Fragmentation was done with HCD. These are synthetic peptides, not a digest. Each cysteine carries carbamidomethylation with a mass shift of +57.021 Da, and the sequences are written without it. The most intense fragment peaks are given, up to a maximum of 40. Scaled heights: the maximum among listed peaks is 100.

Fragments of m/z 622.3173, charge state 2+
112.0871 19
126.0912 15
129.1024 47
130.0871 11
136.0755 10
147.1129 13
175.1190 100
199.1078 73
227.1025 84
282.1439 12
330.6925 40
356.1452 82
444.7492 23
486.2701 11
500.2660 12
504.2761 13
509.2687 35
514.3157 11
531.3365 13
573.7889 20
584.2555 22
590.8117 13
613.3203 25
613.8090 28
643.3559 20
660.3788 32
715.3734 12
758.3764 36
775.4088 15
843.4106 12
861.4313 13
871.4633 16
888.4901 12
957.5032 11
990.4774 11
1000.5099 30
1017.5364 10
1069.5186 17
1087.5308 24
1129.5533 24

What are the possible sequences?
  PEEIDESLRR: 99%

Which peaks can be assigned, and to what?
112.0871 -> immonium R-NH3, 175.1190 -> y1, 199.1078 -> a2, 227.1025 -> b2, 330.6925 -> y5++, 356.1452 -> b3, 444.7492 -> y7++, 486.2701 -> internal ESLR, 500.2660 -> y8-H2O++, 509.2687 -> y8++, 531.3365 -> y4, 573.7889 -> y9++, 584.2555 -> b5, 613.8090 -> precursor-NH3++, 643.3559 -> y5-NH3, 660.3788 -> y5, 758.3764 -> y6-NH3, 775.4088 -> y6, 871.4633 -> y7-NH3, 888.4901 -> y7, 1000.5099 -> y8-NH3, 1017.5364 -> y8, 1069.5186 -> b9, 1129.5533 -> y9-NH3

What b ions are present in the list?
b2, b3, b5 and b9.